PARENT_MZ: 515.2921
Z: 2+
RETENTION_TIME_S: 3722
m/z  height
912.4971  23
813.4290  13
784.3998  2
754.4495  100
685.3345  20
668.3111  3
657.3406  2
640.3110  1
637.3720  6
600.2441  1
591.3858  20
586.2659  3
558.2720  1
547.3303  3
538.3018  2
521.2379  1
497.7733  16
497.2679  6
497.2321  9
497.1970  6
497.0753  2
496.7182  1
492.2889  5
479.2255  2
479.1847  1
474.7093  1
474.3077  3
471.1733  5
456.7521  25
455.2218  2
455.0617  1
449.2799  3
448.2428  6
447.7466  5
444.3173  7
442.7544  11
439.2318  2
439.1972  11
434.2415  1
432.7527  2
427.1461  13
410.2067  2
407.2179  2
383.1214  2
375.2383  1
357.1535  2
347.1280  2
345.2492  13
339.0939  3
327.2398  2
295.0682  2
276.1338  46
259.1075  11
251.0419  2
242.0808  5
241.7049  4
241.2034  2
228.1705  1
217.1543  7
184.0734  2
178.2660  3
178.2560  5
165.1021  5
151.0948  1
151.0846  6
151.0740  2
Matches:
1. FQYFVKVV (99%)
Mods: none
Molecular formula: C53H76N10O11
Theoretical neutral mass: 1028.5695 Da
Precursor error: +0.1 ppm
Cleavages seen: 6 of 7
Organism: Homo sapiens
Measured neutral mass: 1028.570 Da
Residues whose order the peaks leave open: F1-Q2
Explained peaks: 217.1543 y2, 345.2492 y3, 444.3173 y4, 591.3858 y5, 754.4495 y6, 276.1338 b2, 439.1972 b3, 586.2659 b4, 685.3345 b5, 813.4290 b6, 407.2179 b6++, 912.4971 b7, 456.7521 b7++, 327.2398 y3-H2O, 259.1075 b2-NH3, 668.3111 b5-NH3, 447.7466 b7-H2O++, 448.2428 b7-NH3++, 558.2720 a4, 657.3406 a5, 228.1705 internal-VK, 375.2383 internal-FVK, 410.2067 internal-YFV, 474.3077 internal-FVKV, 538.3018 internal-YFVK

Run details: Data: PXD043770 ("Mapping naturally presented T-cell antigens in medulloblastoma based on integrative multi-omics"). The material is from Homo sapiens. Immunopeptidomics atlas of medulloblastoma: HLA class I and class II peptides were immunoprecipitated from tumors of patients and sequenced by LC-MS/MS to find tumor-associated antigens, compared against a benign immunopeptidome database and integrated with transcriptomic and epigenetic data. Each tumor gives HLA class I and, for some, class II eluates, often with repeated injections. Sample details: material: brain tumor tissue; clinical group: medulloblastoma; extract: HLA class I immunoprecipitation (W6/32). The spectra come from peptides that were not subjected to protease digestion. Run on Orbitrap Fusion Lumos, fragmented with CID.